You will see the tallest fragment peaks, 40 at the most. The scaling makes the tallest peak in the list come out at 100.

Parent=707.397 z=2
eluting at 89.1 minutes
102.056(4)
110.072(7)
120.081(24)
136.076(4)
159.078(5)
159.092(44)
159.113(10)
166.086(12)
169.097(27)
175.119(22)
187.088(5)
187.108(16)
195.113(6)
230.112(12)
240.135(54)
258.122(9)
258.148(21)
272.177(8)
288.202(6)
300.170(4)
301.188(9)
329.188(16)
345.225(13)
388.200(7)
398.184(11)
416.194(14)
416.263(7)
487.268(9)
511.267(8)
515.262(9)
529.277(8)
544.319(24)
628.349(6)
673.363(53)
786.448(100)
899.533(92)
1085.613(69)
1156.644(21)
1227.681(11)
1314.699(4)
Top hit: VSAAWLIEQAGIR
Match confidence: confident
Mods: none
Calculated mass: 1412.7776 Da
Explained intensity: 85%
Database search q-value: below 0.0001
Measured neutral mass: 1412.779 Da
Stretches of unproven order: V1-S2
Labelled peaks:
102.056(4) "E immonium"
110.072(7) "n/a"
120.081(24) "n/a"
136.076(4) "n/a"
159.078(5) "int. SA"
159.092(44) "W immonium"
159.113(10) "a2"
166.086(12) "n/a"
169.097(27) "b2-H2O"
175.119(22) "y1"
187.088(5) "n/a"
187.108(16) "b2"
195.113(6) "n/a"
230.112(12) "int. SAA"
240.135(54) "b3-H2O"
258.122(9) "int. AW"
258.148(21) "b3"
272.177(8) "int. WL-CO"
288.202(6) "y2"
300.170(4) "int. WL"
301.188(9) "n/a"
329.188(16) "n/a"
345.225(13) "y3"
388.200(7) "n/a"
398.184(11) "n/a"
416.194(14) "int. SAAW"
416.263(7) "y4"
487.268(9) "a5"
511.267(8) "n/a"
515.262(9) "b5"
529.277(8) "n/a"
544.319(24) "y5"
628.349(6) "b6"
673.363(53) "y6"
786.448(100) "y7"
899.533(92) "y8"
1085.613(69) "y9"
1156.644(21) "y10"
1227.681(11) "y11"
1314.699(4) "n/a"

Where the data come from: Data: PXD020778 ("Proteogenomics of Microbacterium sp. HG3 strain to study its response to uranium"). Source organism: Microbacterium sp. The sample: strain: HG3. Protein cleavage by trypsin. Spectra from Q Exactive HF.